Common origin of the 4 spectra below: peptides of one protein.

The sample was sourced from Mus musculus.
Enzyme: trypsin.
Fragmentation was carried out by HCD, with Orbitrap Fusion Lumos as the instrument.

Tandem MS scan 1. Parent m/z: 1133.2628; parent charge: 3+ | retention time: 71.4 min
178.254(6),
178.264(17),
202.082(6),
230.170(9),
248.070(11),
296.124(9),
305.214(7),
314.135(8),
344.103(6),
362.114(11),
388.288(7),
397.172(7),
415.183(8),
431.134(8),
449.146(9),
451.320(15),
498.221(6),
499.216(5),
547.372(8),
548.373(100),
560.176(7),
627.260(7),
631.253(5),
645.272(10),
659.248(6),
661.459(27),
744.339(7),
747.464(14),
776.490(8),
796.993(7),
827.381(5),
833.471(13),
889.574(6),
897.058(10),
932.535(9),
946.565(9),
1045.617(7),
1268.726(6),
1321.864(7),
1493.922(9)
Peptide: C(+57.02)SNSAGVGEPSETTEVTVVGDK(+304.21)LDIPK(+304.21)
Chance of being right: 0.99
Fragment annotation: internal SN at 202.082 | b2 at 248.070 | internal EPS-H2O at 296.124 | tag ion at 305.214 | internal EPS at 314.135 | b3-H2O at 344.103 | b3 at 362.114 | internal PSET at 415.183 | b4-H2O at 431.134 | b4 at 449.146 | y1 at 451.320 | y2 at 548.373 | b6-NH3 at 560.176 | internal PSETTE at 645.272 | b7-NH3 at 659.248 | y3 at 661.459 | y8^2 at 747.464 | y4 at 776.490 | y9^2 at 796.993 | y5 at 889.574 | y11^2 at 897.058 | y18^2 at 1268.726 | y6 at 1321.864 | y8 at 1493.922

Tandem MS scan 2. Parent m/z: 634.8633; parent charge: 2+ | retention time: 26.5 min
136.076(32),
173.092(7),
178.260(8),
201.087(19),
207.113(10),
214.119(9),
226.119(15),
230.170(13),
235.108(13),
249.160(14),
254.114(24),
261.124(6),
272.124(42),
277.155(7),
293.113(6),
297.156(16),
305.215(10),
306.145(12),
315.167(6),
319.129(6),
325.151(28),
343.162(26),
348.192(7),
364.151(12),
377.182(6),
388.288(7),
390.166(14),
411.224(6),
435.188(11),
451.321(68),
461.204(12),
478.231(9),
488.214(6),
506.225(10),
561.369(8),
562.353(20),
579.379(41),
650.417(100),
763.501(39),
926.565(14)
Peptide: EAAAYIAQK(+304.21)
Chance of being right: 0.99
Fragment annotation: immonium Y at 136.076 | a2 at 173.092 | b2 at 201.087 | internal AY-CO at 207.113 | internal AAA at 214.119 | internal AY at 235.108 | internal YI-CO at 249.160 | b3-H2O at 254.114 | b3 at 272.124 | internal YI at 277.155 | tag ion at 305.215 | internal AAY at 306.145 | a4 at 315.167 | b4-H2O at 325.151 | b4 at 343.162 | internal AYI at 348.192 | internal AAAY at 377.182 | y1 at 451.321 | a5 at 478.231 | b5-H2O at 488.214 | b5 at 506.225 | y2-H2O at 561.369 | y2-NH3 at 562.353 | y2 at 579.379 | y3 at 650.417 | y4 at 763.501 | y5 at 926.565

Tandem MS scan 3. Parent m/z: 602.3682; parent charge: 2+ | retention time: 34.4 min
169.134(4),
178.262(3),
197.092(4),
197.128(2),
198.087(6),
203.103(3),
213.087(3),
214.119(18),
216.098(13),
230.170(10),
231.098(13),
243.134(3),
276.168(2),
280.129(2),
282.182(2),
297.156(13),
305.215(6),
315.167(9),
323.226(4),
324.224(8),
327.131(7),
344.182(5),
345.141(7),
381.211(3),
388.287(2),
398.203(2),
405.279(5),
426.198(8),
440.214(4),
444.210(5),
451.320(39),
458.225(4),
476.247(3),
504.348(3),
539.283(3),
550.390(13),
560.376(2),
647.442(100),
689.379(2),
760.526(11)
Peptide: VNTELPVK(+304.21)
Chance of being right: 0.99
Fragment annotation: internal PV-CO at 169.134 | b2-NH3 at 197.092 | internal PV at 197.128 | internal NT-H2O at 198.087 | internal TE-CO at 203.103 | internal TE-H2O at 213.087 | b2 at 214.119 | internal NT at 216.098 | internal TE at 231.098 | internal EL at 243.134 | b3-H2O at 297.156 | tag ion at 305.215 | b3 at 315.167 | internal NTE-H2O at 327.131 | internal TEL at 344.182 | internal NTE at 345.141 | b4-H2O at 426.198 | b4 at 444.210 | y1 at 451.320 | internal NTEL at 458.225 | b5-H2O at 539.283 | y2 at 550.390 | y3 at 647.442 | y4 at 760.526

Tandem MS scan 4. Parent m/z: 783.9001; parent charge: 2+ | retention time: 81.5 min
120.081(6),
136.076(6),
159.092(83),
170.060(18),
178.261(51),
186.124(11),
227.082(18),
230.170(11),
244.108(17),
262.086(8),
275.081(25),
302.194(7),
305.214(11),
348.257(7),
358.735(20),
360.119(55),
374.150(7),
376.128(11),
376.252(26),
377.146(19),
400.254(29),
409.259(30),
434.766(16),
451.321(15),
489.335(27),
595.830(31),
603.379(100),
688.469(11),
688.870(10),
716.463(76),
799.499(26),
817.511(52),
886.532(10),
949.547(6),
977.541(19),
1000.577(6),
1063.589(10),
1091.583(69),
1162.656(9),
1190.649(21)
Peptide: (+304.21)-ALNLTC(+57.02)NVWGD
Chance of being right: 0.99
Fragment annotation: immonium W at 159.092 | internal WG at 244.108 | internal TC(+57.02) at 262.086 | internal C(+57.02)N at 275.081 | tag ion at 305.214 | a1 at 348.257 | internal C(+57.02)NV at 374.150 | internal TC(+57.02)N at 376.128 | b1 at 376.252 | y3 at 377.146 | b2 at 489.335 | b3 at 603.379 | a4 at 688.469 | b4 at 716.463 | b5-H2O at 799.499 | b5 at 817.511 | a6 at 949.547 | b6 at 977.541 | a7 at 1063.589 | b7 at 1091.583 | a8 at 1162.656 | b8 at 1190.649

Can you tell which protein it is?
Myomesin-1 (Myom1, Q62234).